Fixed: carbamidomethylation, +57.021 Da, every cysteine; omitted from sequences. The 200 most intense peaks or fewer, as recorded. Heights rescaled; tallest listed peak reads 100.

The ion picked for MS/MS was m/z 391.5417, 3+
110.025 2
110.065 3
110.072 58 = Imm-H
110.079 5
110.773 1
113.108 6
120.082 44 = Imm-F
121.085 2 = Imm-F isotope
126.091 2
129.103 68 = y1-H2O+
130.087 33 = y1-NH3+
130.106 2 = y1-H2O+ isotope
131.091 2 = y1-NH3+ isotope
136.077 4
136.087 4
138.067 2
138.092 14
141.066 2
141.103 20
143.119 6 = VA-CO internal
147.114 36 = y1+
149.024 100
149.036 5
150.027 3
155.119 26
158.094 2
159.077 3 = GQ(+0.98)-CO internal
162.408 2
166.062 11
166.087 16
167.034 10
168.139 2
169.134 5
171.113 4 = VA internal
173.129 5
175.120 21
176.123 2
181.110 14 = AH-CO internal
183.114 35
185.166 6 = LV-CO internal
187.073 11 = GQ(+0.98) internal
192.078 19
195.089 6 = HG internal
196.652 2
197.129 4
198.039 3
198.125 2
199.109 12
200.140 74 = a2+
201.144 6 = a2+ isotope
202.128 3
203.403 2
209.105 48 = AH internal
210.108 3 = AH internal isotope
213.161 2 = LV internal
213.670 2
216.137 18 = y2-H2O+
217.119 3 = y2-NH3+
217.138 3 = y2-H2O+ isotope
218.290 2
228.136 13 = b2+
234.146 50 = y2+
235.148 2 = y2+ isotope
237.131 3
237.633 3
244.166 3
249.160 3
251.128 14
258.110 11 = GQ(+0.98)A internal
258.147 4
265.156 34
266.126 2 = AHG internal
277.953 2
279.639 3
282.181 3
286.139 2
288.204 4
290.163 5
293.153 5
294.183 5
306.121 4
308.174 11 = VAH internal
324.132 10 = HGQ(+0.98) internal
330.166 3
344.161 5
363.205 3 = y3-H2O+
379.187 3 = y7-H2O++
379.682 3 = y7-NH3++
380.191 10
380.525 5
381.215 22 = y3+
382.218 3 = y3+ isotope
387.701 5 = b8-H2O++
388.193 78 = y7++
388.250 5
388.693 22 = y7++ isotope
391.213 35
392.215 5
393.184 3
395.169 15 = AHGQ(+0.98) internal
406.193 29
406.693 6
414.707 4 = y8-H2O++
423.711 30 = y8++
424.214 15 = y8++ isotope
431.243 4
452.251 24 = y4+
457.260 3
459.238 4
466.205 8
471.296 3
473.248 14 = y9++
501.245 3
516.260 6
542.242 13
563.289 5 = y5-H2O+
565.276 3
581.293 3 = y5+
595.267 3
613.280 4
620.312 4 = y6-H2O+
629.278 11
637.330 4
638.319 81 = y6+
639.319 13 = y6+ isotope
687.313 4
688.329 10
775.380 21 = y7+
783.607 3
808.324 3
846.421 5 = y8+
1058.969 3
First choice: NLVAHGQ(+0.98)AFSK
Probability: 99%
Other candidates: none found
Modifications: deamidation on Q7
Calculated monoisotopic mass: 1171.5986 Da
Precursor mass error: +4.0 ppm
Bonds covered: 9 of 10
Organism: Homo sapiens
Residues the ladder does not order: N1-L2

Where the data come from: This one is from Homo sapiens. For digestion, trypsin was used. Fragmented using HCD.